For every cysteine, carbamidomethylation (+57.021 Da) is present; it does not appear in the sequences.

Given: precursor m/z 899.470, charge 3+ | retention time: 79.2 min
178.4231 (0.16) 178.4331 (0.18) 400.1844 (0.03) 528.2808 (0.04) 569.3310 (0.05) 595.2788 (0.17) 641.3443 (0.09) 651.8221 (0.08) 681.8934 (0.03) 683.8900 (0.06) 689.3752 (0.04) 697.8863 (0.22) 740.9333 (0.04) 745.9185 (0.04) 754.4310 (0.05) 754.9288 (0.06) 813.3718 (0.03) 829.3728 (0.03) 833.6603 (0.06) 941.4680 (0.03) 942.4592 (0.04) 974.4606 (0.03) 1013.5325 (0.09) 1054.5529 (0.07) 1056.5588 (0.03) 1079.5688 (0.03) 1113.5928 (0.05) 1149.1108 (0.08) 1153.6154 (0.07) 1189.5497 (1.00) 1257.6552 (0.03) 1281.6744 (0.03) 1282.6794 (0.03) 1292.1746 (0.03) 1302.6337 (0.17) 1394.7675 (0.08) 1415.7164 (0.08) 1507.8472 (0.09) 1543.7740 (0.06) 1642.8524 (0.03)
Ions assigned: 1189.55 -> y9 | 595.28 -> y9^2+ | 1302.63 -> y10 | 651.82 -> y10^2+ | 1415.72 -> y11 | 1543.77 -> y12 | 1642.85 -> y13 | 1113.59 -> y18^2+ | 1149.11 -> y19^2+ | 400.18 -> b4 | 813.37 -> b8 | 941.47 -> b9 | 1054.55 -> b10 | 1153.62 -> b11 | 1281.67 -> b12 | 641.34 -> b12^2+ | 1394.77 -> b13 | 697.89 -> b13^2+ | 1507.85 -> b14 | 754.43 -> b14^2+ | 689.38 -> b13-17^2+ | 745.92 -> b14-17^2+ | 754.93 -> b14^2+ 13C | 1282.68 -> b12 13C
Leading candidate: SPSQADINKIVQILPW(+31.99)EQNEQVK, probability 0.35; else anything else, probability 0.65

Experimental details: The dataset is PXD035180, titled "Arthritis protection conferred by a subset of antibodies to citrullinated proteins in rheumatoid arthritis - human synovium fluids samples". The sample under study is from Homo sapiens. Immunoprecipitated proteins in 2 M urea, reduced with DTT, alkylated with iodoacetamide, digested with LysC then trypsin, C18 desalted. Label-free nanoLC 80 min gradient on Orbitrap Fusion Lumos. The digesting enzyme was trypsin. Data were collected with HCD fragmentation on Orbitrap Fusion Lumos.